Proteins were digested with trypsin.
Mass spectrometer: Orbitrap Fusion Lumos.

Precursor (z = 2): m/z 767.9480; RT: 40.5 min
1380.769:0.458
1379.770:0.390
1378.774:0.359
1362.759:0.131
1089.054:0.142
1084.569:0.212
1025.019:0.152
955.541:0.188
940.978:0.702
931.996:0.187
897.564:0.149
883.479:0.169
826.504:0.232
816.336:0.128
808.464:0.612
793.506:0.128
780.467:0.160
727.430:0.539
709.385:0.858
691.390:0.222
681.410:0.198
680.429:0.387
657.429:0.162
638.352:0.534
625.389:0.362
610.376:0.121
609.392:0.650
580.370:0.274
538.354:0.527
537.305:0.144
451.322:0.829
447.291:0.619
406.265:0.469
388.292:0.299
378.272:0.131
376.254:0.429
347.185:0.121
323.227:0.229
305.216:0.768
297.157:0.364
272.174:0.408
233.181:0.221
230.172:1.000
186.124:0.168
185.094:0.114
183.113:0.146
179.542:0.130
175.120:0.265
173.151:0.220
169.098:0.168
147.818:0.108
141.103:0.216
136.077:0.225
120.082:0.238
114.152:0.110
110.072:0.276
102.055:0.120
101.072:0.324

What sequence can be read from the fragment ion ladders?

The neutral mass calculated from the precursor m/z 767.9480 and charge 2+ is 1533.881 Da.

Take water plus a proton (19.018) as the start and read the y series from the C-terminus:
y1 451.322: +432.304 = K(+304.21)
y2 580.370: +129.048 = E
y3 727.430: +147.060 = F
y4 826.504: +99.074 = V
The gap from the last y ion to the whole peptide (MH+) is 708.38, which corresponds to a gap (residues unknown)

b ions read from the N-terminal end; the starting point is a proton (1.007):
b1 406.265: +405.258 = T with the terminal +304.21
b2 537.305: +131.040 = M
b3 638.352: +101.047 = T
b4 709.385: +71.033 = A
b5 808.464: +99.079 = V
b6 955.541: +147.077 = F
b7 1084.569: +129.028 = E
Step from the last b ion to MH+ less water: 432.31 = K(+304.21)

The peptide comes out as [TMTpro]-TMTAVFEK[TMTpro], calculated mass 1533.872 Da.

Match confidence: almost certain, 99%
Ion assignments: y1 451.32, y2 580.37, y3 727.43, y4 826.50, b1 406.27, b2 537.31, b3 638.35, b4 709.39, b5 808.46, b6 955.54, b7 1084.57, b4-H2O 691.39, a1 378.27, a5 780.47, imm. E 102.06, imm. F 120.08, tag ion 305.22